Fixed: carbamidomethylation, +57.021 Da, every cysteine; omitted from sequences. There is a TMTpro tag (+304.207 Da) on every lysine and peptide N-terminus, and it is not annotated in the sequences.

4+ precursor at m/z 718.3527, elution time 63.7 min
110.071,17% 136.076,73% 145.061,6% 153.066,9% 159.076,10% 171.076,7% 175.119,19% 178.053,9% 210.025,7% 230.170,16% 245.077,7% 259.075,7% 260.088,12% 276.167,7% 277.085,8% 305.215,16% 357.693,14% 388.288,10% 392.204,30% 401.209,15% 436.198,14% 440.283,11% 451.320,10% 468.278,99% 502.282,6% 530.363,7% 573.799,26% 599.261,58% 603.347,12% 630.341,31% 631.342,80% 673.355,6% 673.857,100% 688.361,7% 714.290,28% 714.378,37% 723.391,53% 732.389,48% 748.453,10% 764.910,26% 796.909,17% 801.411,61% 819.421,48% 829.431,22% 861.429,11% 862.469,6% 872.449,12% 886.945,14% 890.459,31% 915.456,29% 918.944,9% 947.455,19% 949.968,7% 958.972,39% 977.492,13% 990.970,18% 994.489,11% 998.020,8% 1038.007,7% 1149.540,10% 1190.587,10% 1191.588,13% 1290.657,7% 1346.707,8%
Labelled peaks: imm(Y) at 136.076, int SG at 145.061, int SA at 159.076, y1 at 175.119, int DE at 245.077, int EM(ox)-18 at 259.075, int SGD at 260.088, y2 at 276.167, int EM(ox) at 277.085, tag ion at 305.215, y3 at 436.198, a1 at 440.283, b1 at 468.278, y6(2+) at 573.799, y4 at 599.261, a2 at 603.347, y7(2+) at 630.341, b2 at 631.342, y8(2+) at 673.857, y5 at 714.290, b3-18 at 714.378, y9(2+) at 723.391, b3 at 732.389, int SLKD at 748.453, y10-64(2+) at 764.910, y10(2+) at 796.909, b4-18 at 801.411, b4 at 819.421, y11-64(2+) at 829.431, y11(2+) at 861.429, a5 at 862.469, b5-18 at 872.449, y12-64(2+) at 886.945, b5 at 890.459, y13-64(2+) at 915.456, y12(2+) at 918.944, y13(2+) at 947.455, y14-64(2+) at 958.972, b6 at 977.492, y14(2+) at 990.970, b8 at 1149.540, y8 at 1346.707
Rank 1: YYTSASGDEM(ox)VSLKDYCTR - confident
Formula: C111[13C]14H194N26[15N]4O42S2
Error: +2.0 ppm
Explained intensity: 83%
Backbone bonds with an ion: 18 of 18
Source protein: Heat shock protein HSP 90-alpha (Hsp90aa1, P07901)
Species: Mus musculus
Neutral mass: 2869.382 Da

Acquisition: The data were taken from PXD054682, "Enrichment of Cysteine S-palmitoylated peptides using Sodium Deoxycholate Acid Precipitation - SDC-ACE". Species listed for the study: Acyrthosiphon pisum and Mus musculus. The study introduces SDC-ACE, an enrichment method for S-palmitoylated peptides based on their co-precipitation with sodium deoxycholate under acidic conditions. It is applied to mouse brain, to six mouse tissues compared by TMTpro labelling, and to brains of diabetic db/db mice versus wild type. Sample conditions: material: tissue membrane protein fraction (pooled TMT mix of six tissues); tmt channels: kidney, heart, brain, liver, brown adipose tissue, white adipose tissue (2 replicates each), tissue mixture; extract: SDC-ACE enriched de-palmitoylated peptides; method: TMTpro labelling, high pH RP fractionation, Orbitrap Exploris 480, HCD; fraction: high pH fraction 05. Proteins were cut into peptides with trypsin. Fragmentation = HCD.